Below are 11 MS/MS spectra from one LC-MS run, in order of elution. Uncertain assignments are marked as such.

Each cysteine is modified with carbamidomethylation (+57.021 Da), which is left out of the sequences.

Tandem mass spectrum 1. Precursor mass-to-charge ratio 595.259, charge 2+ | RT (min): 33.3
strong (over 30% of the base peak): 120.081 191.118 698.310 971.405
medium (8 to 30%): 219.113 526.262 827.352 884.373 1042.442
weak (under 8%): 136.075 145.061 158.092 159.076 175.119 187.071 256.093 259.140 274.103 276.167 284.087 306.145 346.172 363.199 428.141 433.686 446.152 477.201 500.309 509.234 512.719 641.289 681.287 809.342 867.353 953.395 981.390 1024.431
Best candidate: FASGEGDYSTR 0.99
Order taken from the database: none
Peaks accounted for: {"immonium F": 120.081, "immonium Y": 136.075, "internal SG": 145.061, "y1-NH3": 158.092, "internal AS": 159.076, "y1": 175.119, "internal GE": 187.071, "a2": 191.118, "b2": 219.113, "internal SGE-H2O": 256.093, "y2-NH3": 259.140, "internal SGE": 274.103, "y2": 276.167, "b3": 306.145, "y3-NH3": 346.172, "y3": 363.199, "y8-H2O++": 433.686, "y9-H2O++": 477.201, "y4-NH3": 509.234, "y10-H2O++": 512.719, "y4": 526.262, "y5": 641.289, "y6-NH3": 681.287, "y6": 698.310, "y7-H2O": 809.342, "y7": 827.352, "y8-NH3": 867.353, "y8": 884.373, "y9-H2O": 953.395, "y9": 971.405, "y10-H2O": 1024.431, "y10": 1042.442}

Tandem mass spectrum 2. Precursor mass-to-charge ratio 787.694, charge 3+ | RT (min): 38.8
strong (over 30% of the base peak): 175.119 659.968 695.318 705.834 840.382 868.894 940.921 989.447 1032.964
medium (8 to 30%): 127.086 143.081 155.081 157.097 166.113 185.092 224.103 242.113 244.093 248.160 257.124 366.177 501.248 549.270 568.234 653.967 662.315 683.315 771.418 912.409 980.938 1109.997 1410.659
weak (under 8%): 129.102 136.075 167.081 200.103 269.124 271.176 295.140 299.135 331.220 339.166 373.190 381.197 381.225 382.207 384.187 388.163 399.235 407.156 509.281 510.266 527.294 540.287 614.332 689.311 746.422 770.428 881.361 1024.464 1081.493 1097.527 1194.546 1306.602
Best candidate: AAGPSPGSGPGDSPEGPEGEAPERR 0.99
Species: Homo sapiens | Order taken from the database: P10-D12, P14-E15, G16-E23
Peaks accounted for: {"internal GP-CO": 127.086, "b2": 143.081, "internal GP": 155.081, "internal PS-CO": 157.097, "y2++": 166.113, "internal PS-H2O": 167.081, "y1": 175.119, "internal PS": 185.092, "b3": 200.103, "internal GPS-H2O": 224.103, "internal GPS": 242.113, "internal PGSG": 299.135, "y2": 331.220, "internal GPSP": 339.166, "b5-H2O": 366.177, "b5": 384.187, "y4-NH3": 540.287, "y10++": 549.270, "y12++": 662.315, "y13++": 705.834, "y16++": 840.382, "y17++": 868.894, "y18++": 912.409, "y19++": 940.921, "y20-NH3++": 980.938, "y20++": 989.447, "y21++": 1032.964, "y22++": 1081.493, "y10": 1097.527, "y23++": 1109.997, "y12-NH3": 1306.602, "y13": 1410.659}

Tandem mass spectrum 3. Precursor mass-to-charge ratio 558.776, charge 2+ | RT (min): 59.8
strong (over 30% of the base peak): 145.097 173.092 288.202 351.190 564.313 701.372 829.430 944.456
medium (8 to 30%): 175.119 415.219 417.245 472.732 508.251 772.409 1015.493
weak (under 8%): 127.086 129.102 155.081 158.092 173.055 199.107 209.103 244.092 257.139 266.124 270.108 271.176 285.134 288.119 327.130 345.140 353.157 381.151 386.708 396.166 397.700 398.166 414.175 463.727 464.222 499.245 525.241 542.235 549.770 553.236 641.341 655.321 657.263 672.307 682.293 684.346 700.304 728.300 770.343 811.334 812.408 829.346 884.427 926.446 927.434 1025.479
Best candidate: TADGAHFELR 0.99
Order taken from the database: none
Peaks accounted for: {"a2": 145.097, "b2-H2O": 155.081, "y1-NH3": 158.092, "internal DG": 173.055, "b2": 173.092, "y1": 175.119, "internal AH": 209.103, "internal ADG": 244.092, "internal HF-CO": 257.139, "internal GAH": 266.124, "b3-H2O": 270.108, "y2-NH3": 271.176, "internal HF": 285.134, "b3": 288.119, "y2": 288.202, "b4-H2O": 327.130, "b4": 345.140, "y5++": 351.190, "internal DGAH": 381.151, "y6++": 386.708, "internal HFE-H2O": 396.166, "b5-H2O": 398.166, "internal HFE": 414.175, "y7++": 415.219, "y3": 417.245, "y8-H2O++": 463.727, "y8-NH3++": 464.222, "y8++": 472.732, "y9-H2O++": 499.245, "y9++": 508.251, "a6": 525.241, "precursor-H2O++": 549.770, "b6": 553.236, "y4": 564.313, "a7": 672.307, "b7-H2O": 682.293, "y5-NH3": 684.346, "b7": 700.304, "y5": 701.372, "y6": 772.409, "b8-H2O": 811.334, "y7-NH3": 812.408, "b8": 829.346, "y7": 829.430, "y8-H2O": 926.446, "y8-NH3": 927.434, "y8": 944.456, "y9": 1015.493}

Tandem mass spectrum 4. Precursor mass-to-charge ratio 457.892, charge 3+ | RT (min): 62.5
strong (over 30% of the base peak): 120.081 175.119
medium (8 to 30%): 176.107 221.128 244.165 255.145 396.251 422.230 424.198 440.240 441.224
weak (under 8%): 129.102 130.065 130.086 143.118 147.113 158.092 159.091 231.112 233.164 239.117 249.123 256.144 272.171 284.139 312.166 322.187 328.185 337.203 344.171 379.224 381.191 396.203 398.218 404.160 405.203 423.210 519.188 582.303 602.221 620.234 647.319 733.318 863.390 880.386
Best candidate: FTFITDCKDPK 0.90
Order taken from the database: F1-T2, F3-I4, T5-D6, C7-D9
Peaks accounted for: {"immonium F": 120.081, "y1-H2O": 129.102, "y1-NH3": 130.086, "y1": 147.113, "a2": 221.128, "b2-H2O": 231.112, "y2": 244.165, "b2": 249.123, "internal DCK": 404.160, "internal DCKD": 519.188, "y5": 647.319, "y7": 863.390}

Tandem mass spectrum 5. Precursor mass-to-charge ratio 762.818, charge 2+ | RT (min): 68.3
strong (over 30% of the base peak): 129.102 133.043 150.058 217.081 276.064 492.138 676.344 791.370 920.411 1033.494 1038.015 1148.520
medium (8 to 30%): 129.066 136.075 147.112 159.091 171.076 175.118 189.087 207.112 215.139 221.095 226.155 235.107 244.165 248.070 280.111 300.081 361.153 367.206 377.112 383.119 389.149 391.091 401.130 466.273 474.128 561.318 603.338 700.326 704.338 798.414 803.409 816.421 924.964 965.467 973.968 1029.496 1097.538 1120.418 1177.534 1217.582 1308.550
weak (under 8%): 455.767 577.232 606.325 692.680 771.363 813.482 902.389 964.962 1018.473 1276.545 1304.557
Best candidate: TDCDIEDDRLAAM 0.99
Species: Homo sapiens | Order taken from the database: T1-D2, L10-A11
Peaks accounted for: {"immonium C(cam)": 133.043, "y1": 150.058, "a2": 189.087, "b2": 217.081, "y2": 221.095, "b3": 377.112, "internal CDI": 389.149, "internal DCD": 391.091, "b4-H2O": 474.128, "b4": 492.138, "y5": 561.318, "y6": 676.344, "y7": 791.370, "y8": 920.411, "y9": 1033.494, "b9": 1120.418, "y10": 1148.520, "y11": 1308.550}

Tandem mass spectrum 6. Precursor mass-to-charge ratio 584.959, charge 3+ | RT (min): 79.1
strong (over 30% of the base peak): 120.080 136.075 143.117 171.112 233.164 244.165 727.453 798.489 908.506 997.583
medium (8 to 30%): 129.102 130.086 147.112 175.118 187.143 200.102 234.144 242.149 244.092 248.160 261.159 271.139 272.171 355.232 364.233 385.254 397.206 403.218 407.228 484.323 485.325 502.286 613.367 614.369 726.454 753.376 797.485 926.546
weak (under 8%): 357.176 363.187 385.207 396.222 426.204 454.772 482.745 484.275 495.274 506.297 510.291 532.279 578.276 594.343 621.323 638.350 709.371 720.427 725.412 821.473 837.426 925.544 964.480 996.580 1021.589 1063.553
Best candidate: LLHMVDQYDQLYSK 0.99
Order taken from the database: L1-H3
Peaks accounted for: {"y1-H2O": 129.102, "y1-NH3": 130.086, "immonium Y": 136.075, "y1": 147.112, "y2": 234.144, "b3": 364.233, "y3": 397.206, "b4": 495.274, "y4": 510.291, "b5": 594.343, "y5-NH3": 621.323, "y5": 638.350, "b6": 709.371, "y6": 753.376, "b7": 837.426}

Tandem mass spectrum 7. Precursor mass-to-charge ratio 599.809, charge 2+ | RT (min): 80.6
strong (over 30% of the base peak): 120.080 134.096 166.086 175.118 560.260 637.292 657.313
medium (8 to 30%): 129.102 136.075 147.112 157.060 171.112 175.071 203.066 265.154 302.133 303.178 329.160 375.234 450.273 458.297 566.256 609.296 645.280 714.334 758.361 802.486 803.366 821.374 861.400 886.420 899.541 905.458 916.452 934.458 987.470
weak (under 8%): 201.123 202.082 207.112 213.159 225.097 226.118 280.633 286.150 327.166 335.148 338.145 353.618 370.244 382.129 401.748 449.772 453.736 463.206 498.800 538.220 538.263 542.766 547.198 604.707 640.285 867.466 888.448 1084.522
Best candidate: VAEEHAPSIVF 0.99
Species: Homo sapiens | Order taken from the database: V1-A2, E3-H5, P7-S8
Peaks accounted for: {"immonium F": 120.080, "y1": 166.086, "b2": 171.112, "y2": 265.154, "internal EHA": 338.145, "a5": 538.263, "b5": 566.256, "a6": 609.296, "b6": 637.292, "b8-H2O": 803.366, "b8": 821.374, "b9-H2O": 916.452, "b9": 934.458}

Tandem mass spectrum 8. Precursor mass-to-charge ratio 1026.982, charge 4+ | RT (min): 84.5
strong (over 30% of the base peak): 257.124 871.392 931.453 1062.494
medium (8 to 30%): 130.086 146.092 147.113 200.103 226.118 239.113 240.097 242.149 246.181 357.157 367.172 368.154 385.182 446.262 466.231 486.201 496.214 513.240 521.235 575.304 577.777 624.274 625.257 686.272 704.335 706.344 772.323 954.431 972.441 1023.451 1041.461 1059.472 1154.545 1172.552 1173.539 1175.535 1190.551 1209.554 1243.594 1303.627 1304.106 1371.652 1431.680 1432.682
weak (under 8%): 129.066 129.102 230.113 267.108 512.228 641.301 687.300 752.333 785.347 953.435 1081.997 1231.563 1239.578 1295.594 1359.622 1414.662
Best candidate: unassigned

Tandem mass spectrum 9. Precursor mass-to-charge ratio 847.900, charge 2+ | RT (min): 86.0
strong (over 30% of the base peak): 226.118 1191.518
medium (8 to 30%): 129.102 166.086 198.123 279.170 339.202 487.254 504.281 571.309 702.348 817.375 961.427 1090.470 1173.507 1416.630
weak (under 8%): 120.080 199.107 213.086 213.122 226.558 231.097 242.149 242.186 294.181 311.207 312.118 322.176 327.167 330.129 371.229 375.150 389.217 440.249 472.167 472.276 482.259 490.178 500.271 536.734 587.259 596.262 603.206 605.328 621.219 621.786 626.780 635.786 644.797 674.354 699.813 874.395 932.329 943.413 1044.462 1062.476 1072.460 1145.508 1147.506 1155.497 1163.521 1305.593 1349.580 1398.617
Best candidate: KIEEAMDGSETPQLF 0.99
Order taken from the database: K1-I2, P12-Q13
Peaks accounted for: {"immonium F": 120.080, "y1": 166.086, "internal PQ-CO": 198.123, "internal TP": 199.107, "internal ET-H2O": 213.086, "internal PQ": 226.118, "internal ET": 231.097, "internal QL": 242.149, "b2": 242.186, "y2": 279.170, "internal EEA-H2O": 312.118, "internal TPQ": 327.167, "internal EEA": 330.129, "internal PQL": 339.202, "b3": 371.229, "internal GSET": 375.150, "y3-H2O": 389.217, "internal TPQL": 440.249, "a4": 472.276, "b4-H2O": 482.259, "y4-NH3": 487.254, "b4": 500.271, "y4": 504.281, "b10-H2O++": 536.734, "b5": 571.309, "b11-H2O++": 587.259, "b11++": 596.262, "y5": 605.328, "b12-H2O++": 635.786, "a6": 674.354, "b13-H2O++": 699.813, "b6": 702.348, "b7": 817.375, "b8": 874.395, "b9-H2O": 943.413, "b9": 961.427, "a10": 1062.476, "b10-H2O": 1072.460, "b10": 1090.470, "a11": 1163.521, "b11-H2O": 1173.507, "b11": 1191.518, "b13-H2O": 1398.617, "b13": 1416.630}

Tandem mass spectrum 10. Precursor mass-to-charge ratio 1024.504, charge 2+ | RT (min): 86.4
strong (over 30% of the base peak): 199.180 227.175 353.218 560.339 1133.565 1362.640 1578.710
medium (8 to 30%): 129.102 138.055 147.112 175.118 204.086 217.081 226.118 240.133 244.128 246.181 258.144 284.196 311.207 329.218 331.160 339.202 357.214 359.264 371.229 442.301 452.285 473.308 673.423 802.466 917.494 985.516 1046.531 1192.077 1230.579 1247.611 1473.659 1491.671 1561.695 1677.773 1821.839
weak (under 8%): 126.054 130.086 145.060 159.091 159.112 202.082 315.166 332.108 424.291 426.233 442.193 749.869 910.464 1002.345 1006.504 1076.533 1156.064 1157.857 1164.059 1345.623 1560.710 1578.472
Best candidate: IIGSVSEDNSEDEISNLVK 0.99
Order taken from the database: none
Peaks accounted for: {"y1-H2O": 129.102, "y1-NH3": 130.086, "internal GS": 145.060, "y1": 147.112, "a2": 199.180, "internal NS": 202.082, "internal SE": 217.081, "internal GSV-H2O": 226.118, "b2": 227.175, "internal IGS-H2O": 240.133, "internal GSV": 244.128, "y2": 246.181, "internal IGS": 258.144, "b3": 284.196, "internal ISN": 315.166, "internal GSVS": 331.160, "internal SED": 332.108, "b4-H2O": 353.218, "internal IGSV": 357.214, "y3": 359.264, "b4": 371.229, "b5-H2O": 452.285, "y4": 473.308, "y5": 560.339, "y6": 673.423, "y7": 802.466, "y8": 917.494, "y9": 1046.531, "y10": 1133.565, "y11-NH3": 1230.579, "y11": 1247.611, "y12": 1362.640, "y13-H2O": 1473.659, "y13": 1491.671, "y14-H2O": 1560.710, "y14-NH3": 1561.695, "y14": 1578.710, "y15": 1677.773, "y17": 1821.839}

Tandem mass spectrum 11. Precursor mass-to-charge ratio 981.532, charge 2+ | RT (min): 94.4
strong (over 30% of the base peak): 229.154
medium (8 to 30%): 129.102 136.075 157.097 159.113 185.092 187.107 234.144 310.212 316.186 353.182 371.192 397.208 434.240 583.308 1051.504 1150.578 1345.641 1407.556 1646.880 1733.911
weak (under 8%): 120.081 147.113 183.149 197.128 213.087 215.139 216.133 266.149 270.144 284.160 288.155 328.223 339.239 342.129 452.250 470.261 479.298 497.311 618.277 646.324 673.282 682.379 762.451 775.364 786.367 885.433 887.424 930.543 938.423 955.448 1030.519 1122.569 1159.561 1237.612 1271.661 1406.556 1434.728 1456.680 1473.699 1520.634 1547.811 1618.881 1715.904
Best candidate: ASKPLPPAPAPDEYLVSPI 0.90
Order taken from the database: A1-L5, P6-A8, P9-A10, P11-E13, P18-I19
Peaks accounted for: {"immonium Y": 136.075, "y2": 229.154, "internal PPA": 266.149, "b3-NH3": 270.144, "internal VSP": 284.160, "y3": 316.186, "internal KPL": 339.239, "internal PDE": 342.129, "internal PPAPA": 434.240, "b5-H2O": 479.298, "b5": 497.311, "internal PDEYL": 618.277, "internal PAPDEY": 673.282, "b8": 762.451, "b10": 930.543, "b13": 1271.661, "b14": 1434.728, "b15": 1547.811, "a16": 1618.881, "b16": 1646.880, "b17-H2O": 1715.904, "b17": 1733.911}

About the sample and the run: Species listed for the study: Homo sapiens and Mus musculus. Peptides were generated by digestion with trypsin. Which instrument? Orbitrap Exploris 480.